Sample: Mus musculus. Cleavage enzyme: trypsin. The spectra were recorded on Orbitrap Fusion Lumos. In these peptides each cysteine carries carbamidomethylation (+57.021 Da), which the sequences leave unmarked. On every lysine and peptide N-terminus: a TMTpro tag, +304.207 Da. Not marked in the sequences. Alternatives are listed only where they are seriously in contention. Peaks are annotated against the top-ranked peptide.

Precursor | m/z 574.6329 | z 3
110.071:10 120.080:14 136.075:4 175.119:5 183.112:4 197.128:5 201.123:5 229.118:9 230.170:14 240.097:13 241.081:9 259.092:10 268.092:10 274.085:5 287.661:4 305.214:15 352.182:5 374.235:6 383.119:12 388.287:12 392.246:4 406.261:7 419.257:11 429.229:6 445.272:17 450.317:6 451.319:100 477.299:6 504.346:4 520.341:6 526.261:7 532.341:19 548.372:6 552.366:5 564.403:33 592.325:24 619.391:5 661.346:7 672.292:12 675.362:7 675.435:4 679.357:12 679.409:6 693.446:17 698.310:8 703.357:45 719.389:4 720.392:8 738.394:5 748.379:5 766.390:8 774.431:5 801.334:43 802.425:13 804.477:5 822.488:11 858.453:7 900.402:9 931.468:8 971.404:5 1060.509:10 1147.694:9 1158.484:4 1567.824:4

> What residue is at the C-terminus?
Lysine, K.

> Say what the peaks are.
451.319 -> y(1) +K, 564.403 -> y(2) +I, 693.446 -> y(3) +E, 822.488 -> y(4) +E, 672.292 -> b(3) +S(+79.97)AE, 801.334 -> b(4) +E, 900.402 -> b(5) +V, 1158.484 -> b(7) +EE, 675.435 -> y(3)-H2O, 804.477 -> y(4)-H2O, 445.272 -> b(2)-H3PO4, 703.357 -> b(4)-H3PO4, 802.425 -> b(5)-H3PO4, 931.468 -> b(6)-H3PO4, 1060.509 -> b(7)-H3PO4, 201.123 -> int EV-CO, 229.118 -> int EV, 241.081 -> int EE-H2O, 259.092 -> int EE, 305.214 -> intact tag

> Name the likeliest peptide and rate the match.
S(+79.97)AEEVEEIK
Confidence in the match: confident, 99%

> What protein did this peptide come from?
Peptidyl-prolyl cis-trans isomerase-like 4 (Ppil4, Q9CXG3), residues 204 to 212.